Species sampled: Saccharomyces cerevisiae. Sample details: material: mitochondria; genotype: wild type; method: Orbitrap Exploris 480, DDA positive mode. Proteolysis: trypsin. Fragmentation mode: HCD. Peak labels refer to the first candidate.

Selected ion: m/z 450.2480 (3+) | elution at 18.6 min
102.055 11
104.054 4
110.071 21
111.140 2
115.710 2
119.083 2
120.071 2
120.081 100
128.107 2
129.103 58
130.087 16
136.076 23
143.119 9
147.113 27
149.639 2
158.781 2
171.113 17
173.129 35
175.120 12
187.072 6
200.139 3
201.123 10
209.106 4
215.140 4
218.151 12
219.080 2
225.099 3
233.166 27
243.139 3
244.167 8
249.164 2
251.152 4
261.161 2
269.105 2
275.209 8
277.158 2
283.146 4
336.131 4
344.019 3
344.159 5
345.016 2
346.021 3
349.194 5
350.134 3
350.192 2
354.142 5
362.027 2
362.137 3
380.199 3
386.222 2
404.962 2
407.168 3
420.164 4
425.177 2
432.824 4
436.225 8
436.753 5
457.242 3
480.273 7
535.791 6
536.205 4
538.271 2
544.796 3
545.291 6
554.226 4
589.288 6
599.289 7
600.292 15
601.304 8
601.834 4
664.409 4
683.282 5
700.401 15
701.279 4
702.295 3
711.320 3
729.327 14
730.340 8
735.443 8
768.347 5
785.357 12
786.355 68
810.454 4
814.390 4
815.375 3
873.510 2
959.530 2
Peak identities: imm. E (102.055) | imm. H (110.071) | imm. F (120.081) | y_1-18 (129.103) | y_1-17 (130.087) | y_1 (147.113) | a_2 (233.166) | b_2 (261.161) | y_2 (275.209) | internal ESH-18 (336.131) | internal ESH (354.142) | internal ESHA (425.177) | y_7(2+) (436.753) | y_8(2+) (480.273) | y_9-18(2+) (535.791) | y_9(2+) (544.796) | y_5 (664.409) | y_6 (735.443) | b_7 (814.390) | y_8 (959.530)
Candidate: FIESHAEFIKK, firm, 99%
Formula: C64H97N15O17
Intensity explained: 42%
Cleavages seen: 8 of 10
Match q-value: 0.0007
Likely interfering peptide: LGEYSMAK/2 at m/z 449.72, with b_2 (171.113) | y_2 (218.151) | y_3 (349.194) | y_4 (436.225) | y_5 (599.289) | y_7 (785.357)